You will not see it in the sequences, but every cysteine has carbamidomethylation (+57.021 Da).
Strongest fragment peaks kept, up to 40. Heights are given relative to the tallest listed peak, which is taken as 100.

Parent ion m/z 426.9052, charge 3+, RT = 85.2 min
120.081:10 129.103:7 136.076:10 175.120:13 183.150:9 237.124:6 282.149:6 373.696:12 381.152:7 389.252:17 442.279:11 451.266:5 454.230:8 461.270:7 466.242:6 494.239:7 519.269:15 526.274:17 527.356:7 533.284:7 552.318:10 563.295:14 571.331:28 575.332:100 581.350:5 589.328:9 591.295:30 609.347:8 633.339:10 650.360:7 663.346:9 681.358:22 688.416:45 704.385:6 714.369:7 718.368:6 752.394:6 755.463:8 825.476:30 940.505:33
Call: PLQDHIWITR
Estimated probability: 99%
PTMs: none; Mass error: +4.5 ppm; Intensity explained: 57%; Organism: Toxoplasma gondii; Precursor neutral mass: 1277.694 Da; Order not fixed by the main ion series: P1-Q3, I8-T9
Fragment annotation: y1 = 175.120; a2 = 183.150; int(QDH) = 381.152; y3 = 389.252; b4 = 454.230; int(LQDH) = 494.239; y8-NH3(2+) = 526.274; a5 = 563.295; y4 = 575.332; b5 = 591.295; y5 = 688.416; y6 = 825.476; y7 = 940.505

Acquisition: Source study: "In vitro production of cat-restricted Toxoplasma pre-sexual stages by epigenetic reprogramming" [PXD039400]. Species in the dataset: Homo sapiens and Toxoplasma gondii RH. Sample conditions: strain: RH AP2XII-1 mAID / AP2XI-2 mAID; material: infected human foreskin fibroblast cells; genotype: AP2XII-1 and AP2XI-2 conditional double knockdown (auxin-inducible degron); treatment: indole-3-acetic acid (AP2 depletion); time: 48 h; medium: DMEM with 10% fetal bovine serum. Proteins were proteolysed with trypsin. Spectrometer: Q Exactive HF.